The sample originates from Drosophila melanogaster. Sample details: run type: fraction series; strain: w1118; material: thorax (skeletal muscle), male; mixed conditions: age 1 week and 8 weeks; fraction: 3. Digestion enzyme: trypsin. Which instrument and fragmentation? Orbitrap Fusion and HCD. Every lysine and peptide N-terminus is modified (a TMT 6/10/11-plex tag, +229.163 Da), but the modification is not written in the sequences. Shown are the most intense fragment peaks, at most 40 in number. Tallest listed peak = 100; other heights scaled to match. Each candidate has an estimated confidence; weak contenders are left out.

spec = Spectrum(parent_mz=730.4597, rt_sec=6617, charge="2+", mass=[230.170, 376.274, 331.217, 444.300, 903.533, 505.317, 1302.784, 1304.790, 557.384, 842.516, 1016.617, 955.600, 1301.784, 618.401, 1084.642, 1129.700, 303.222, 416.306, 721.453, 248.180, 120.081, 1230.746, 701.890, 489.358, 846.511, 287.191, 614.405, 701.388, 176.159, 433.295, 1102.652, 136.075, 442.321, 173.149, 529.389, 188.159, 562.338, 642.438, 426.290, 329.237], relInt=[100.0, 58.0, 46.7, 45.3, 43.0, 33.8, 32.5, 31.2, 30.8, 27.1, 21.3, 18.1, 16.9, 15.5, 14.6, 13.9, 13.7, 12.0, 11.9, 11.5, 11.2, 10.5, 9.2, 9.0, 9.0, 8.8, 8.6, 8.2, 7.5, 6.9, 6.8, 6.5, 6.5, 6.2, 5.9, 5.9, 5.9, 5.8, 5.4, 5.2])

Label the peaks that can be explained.
376.274 -> y1 +K, 505.317 -> y2 +E, 618.401 -> y3 +I, 846.511 -> y5 +DL, 903.533 -> y6 +G, 1016.617 -> y7 +L, 1129.700 -> y8 +L, 331.217 -> b1 +T, 444.300 -> b2 +L, 557.384 -> b3 +L, 614.405 -> b4 +G, 842.516 -> b6 +DL, 955.600 -> b7 +I, 1084.642 -> b8 +E, 426.290 -> b2-H2O, 303.222 -> a1, 416.306 -> a2, 529.389 -> a3, 721.453 -> precursor-H2O++, 230.170 -> tag ion

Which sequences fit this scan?
TLLGDLIEK (prob. 0.99)

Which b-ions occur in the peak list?
b1, b2, b3, b4, b6, b7 and b8.

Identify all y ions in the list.
y1, y2, y3, y5, y6, y7 and y8.

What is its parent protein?
Plexin A, isoform A (PlexA, Q9V491), residues 1446 to 1454; it is shared, with other genes numbering 1.

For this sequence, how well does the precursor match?
That is an error of -1.0 ppm, since the calculated m/z is 730.4604.